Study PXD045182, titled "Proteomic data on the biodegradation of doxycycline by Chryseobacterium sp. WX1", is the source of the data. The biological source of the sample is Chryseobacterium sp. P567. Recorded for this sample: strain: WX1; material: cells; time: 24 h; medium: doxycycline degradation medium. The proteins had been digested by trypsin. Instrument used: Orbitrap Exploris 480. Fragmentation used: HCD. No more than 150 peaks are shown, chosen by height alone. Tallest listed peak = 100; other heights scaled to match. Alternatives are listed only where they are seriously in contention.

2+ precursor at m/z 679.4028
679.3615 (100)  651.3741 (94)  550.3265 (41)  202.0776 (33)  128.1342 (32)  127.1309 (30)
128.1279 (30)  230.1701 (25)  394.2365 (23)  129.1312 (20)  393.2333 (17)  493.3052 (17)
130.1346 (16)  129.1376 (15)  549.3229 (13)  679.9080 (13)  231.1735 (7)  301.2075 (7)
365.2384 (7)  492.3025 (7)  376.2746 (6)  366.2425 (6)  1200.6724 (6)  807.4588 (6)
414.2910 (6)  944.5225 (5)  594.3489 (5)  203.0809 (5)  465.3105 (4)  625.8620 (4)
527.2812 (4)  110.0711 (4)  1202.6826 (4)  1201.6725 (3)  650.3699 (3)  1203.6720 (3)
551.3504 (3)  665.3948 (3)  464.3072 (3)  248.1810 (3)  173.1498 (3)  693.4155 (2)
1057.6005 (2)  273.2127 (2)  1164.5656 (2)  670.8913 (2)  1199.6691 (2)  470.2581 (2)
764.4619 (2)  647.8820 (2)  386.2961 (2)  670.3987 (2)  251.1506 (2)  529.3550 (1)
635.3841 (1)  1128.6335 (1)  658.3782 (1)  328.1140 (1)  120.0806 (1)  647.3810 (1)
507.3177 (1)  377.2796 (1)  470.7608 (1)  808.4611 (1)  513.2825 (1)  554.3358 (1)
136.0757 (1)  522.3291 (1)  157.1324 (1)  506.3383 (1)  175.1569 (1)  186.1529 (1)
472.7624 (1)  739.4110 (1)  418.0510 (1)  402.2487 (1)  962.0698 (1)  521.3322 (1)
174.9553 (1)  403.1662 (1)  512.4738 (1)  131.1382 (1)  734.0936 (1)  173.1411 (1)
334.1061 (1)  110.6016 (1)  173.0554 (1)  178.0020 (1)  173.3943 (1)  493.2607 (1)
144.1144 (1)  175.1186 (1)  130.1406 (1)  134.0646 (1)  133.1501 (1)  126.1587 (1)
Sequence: (+229.16)-ALHNVSMK(+229.16)
Reliability: 99%
Modified residues: a TMT 6/10/11-plex tag on the N-terminus and a TMT 6/10/11-plex tag on K8
Theoretical neutral mass: 1356.7953 Da
Share of listed intensity explained: 34%
Bonds covered: 7 of 7
Protein match: ABC transporter ATP-binding protein (EG352_10180, A0AAD0Z3S7)
Peptide ends: one end was not made by the enzyme
Peak annotations: 376.2746 is y1 | 507.3177 is y2 | 594.3489 is y3 | 693.4155 is y4 | 807.4588 is y5 | 944.5225 is y6 | 472.7624 is y6^2+ | 1057.6005 is y7 | 301.2075 is b1 | 414.2910 is b2 | 551.3504 is b3 | 665.3948 is b4 | 764.4619 is b5 | 647.3810 is b4-18 | 273.2127 is a1 | 386.2961 is a2 | 670.3987 is precursor-18^2+ | 670.8913 is precursor-17^2+ | 110.0711 is immonium H | 230.1701 is cleaved tag | 127.1309 is reporter | 128.1279 is reporter | 128.1342 is reporter | 129.1312 is reporter | 129.1376 is reporter | 130.1346 is reporter | 130.1406 is reporter | 131.1382 is reporter | 231.1735 is cleaved tag iso1 | 377.2796 is y1 iso1 | 808.4611 is y5 iso1